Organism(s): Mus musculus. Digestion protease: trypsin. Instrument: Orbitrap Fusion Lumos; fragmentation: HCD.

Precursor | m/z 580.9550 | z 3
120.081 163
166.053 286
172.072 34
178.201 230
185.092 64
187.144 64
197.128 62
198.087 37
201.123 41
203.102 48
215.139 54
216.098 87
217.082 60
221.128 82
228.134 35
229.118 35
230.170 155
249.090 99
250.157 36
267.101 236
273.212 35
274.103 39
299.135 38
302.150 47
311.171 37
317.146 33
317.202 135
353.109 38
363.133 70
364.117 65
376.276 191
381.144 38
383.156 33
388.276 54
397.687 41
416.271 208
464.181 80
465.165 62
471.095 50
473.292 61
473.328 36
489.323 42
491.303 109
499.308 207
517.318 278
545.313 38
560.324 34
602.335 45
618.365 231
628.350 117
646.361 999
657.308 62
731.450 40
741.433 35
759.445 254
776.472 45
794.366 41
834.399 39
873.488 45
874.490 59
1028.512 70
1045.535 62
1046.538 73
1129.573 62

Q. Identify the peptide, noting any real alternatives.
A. [TMT6plex]-SVTELNGDTITNTM[Oxidation]
ID confidence: high, 99%

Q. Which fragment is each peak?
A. 166.053 -> y1 | 267.101 -> y2 | 381.144 -> y3 | 317.202 -> b1 | 416.271 -> b2 | 517.318 -> b3 | 646.361 -> b4 | 759.445 -> b5 | 873.488 -> b6 | 1045.535 -> b8 | 203.102 -> y2-CH4SO | 249.090 -> y2-H2O | 317.146 -> y3-CH4SO | 363.133 -> y3-H2O | 364.117 -> y3-NH3 | 464.181 -> y4-H2O | 465.165 -> y4-NH3 | 499.308 -> b3-H2O | 628.350 -> b4-H2O | 741.433 -> b5-H2O | 1028.512 -> b8-NH3 | 388.276 -> a2 | 489.323 -> a3 | 618.365 -> a4 | 731.450 -> a5 | 172.072 -> internal NG | 187.144 -> internal TI-CO | 197.128 -> internal TI-H2O | 198.087 -> internal TN-H2O | 201.123 -> internal VT | 215.139 -> internal TI | 216.098 -> internal TN | 217.082 -> internal DT | 228.134 -> internal LN | 274.103 -> internal GDT | 230.170 -> whole tag | 1046.538 -> b8 isotope

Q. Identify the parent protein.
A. Fatty acid-binding protein, liver (Fabp1, P12710), residues 100 to 113.